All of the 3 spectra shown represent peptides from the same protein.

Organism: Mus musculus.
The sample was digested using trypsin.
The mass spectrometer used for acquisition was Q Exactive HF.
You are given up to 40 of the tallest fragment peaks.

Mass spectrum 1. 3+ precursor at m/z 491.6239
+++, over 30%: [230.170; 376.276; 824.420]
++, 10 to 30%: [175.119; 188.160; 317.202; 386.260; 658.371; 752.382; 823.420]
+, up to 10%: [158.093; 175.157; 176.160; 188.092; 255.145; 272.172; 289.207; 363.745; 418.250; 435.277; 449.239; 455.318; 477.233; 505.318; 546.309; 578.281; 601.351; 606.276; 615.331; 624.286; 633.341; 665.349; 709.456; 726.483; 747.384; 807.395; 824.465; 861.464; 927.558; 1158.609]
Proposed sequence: [TMT6plex]-STQSNPK[TMT6plex]PR
ID confidence: 99%
Alternatives: none
Ion assignments:
y1: 175.12
y2: 272.17
y4: 726.48
y4^2: 363.75
y6: 927.56
b1: 317.20
b2: 418.25
b3: 546.31
b4: 633.34
b5: 747.38
b7^2: 601.35
y1-NH3: 158.09
y2-NH3: 255.15
y4-NH3: 709.46
b4-H2O: 615.33
a1: 289.21
cleaved tag: 230.17

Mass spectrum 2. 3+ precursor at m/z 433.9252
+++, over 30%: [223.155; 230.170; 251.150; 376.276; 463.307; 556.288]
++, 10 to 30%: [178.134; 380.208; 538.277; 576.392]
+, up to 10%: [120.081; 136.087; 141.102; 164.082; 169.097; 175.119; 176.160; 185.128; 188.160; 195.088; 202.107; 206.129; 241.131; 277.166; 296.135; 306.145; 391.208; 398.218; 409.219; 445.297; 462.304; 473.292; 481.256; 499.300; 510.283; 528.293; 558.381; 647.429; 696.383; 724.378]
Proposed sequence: HLFTGPALSK[TMT6plex]
ID confidence: 99%
Alternatives: none
Ion assignments:
y1: 376.28
y2: 463.31
y3: 576.39
y4: 647.43
b2: 251.15
b3: 398.22
b5: 556.29
b7: 724.38
y2-H2O: 445.30
y3-H2O: 558.38
b3-H2O: 380.21
b4-H2O: 481.26
b4-H2O^2: 241.13
b5-H2O: 538.28
a2: 223.16
a5: 528.29
a7: 696.38
int. PA-CO: 141.10
int. PA: 169.10
int. AL: 185.13
int. FTG: 306.15
imm F: 120.08
cleaved tag: 230.17

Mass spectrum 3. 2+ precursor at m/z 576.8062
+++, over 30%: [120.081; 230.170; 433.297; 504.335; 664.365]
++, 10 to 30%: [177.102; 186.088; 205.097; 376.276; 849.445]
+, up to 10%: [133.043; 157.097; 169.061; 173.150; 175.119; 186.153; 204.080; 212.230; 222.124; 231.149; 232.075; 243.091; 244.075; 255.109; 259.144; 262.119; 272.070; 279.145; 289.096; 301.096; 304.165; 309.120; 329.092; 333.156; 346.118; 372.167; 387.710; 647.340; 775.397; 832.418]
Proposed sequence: VGFGQC[Carbamidomethyl]AGK[TMT6plex]
ID confidence: 99%
Alternatives: none
Ion assignments:
y1: 376.28
y2: 433.30
y3: 504.34
y4: 664.37
y6: 849.45
b2: 157.10
b3: 304.17
y4-NH3: 647.34
y5-NH3: 775.40
y6-NH3: 832.42
int. GF-CO: 177.10
int. GQ: 186.09
int. C[Carbamidomethyl]A-CO: 204.08
int. GF: 205.10
int. C[Carbamidomethyl]A: 232.08
int. GFG: 262.12
int. QC[Carbamidomethyl]: 289.10
int. FGQ: 333.16
int. GQC[Carbamidomethyl]: 346.12
imm F: 120.08
imm C(cam): 133.04
cleaved tag: 230.17

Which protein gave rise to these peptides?
Fumarylacetoacetase (Fah, P35505).

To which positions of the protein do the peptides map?
STQSNPKPR (23-31), HLFTGPALSK (48-57), VGFGQCAGK (403-411).

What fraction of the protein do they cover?
28 of 419 amino acid residues (7%).